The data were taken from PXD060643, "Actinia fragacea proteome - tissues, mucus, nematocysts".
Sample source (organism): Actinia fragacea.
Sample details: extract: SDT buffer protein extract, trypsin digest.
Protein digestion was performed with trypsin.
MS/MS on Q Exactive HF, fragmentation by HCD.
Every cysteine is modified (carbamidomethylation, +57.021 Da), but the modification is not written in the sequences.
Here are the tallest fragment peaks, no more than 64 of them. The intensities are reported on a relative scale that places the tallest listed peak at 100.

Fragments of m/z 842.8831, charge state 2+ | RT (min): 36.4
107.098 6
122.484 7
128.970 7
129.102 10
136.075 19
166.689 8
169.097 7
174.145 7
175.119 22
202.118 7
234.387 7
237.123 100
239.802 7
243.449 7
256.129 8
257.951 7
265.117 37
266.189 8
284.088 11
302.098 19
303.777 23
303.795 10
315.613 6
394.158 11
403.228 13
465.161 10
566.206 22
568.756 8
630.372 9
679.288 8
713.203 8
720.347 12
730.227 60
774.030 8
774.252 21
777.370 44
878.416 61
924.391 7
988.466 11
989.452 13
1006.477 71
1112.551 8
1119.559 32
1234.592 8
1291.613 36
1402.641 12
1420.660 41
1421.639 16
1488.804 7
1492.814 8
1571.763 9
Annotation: 175.12 -> y1, 403.23 -> y3, 720.35 -> y6, 777.37 -> y7, 878.42 -> y8, 1006.48 -> y9, 1119.56 -> y10, 1234.59 -> y11, 1291.61 -> y12, 1420.66 -> y13, 265.12 -> b2, 394.16 -> b3, 566.21 -> b5, 679.29 -> b6, 988.47 -> y9-H2O, 989.45 -> y9-NH3, 1402.64 -> y13-H2O, 237.12 -> a2, 284.09 -> int. EGD-H2O, 302.10 -> int. EGD, 465.16 -> int. YEGD, 136.08 -> Imm-Y
Best candidate: TYEGDIQTGSTELDR
ID confidence: confident, 99%
Alternative assignments: none
Mods: none; Molecular formula: C69H109N19O30; Precursor mass error: -4.2 ppm; Matched intensity: 66%; Bond coverage: 10 of 14; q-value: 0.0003; Measured neutral mass: 1683.752 Da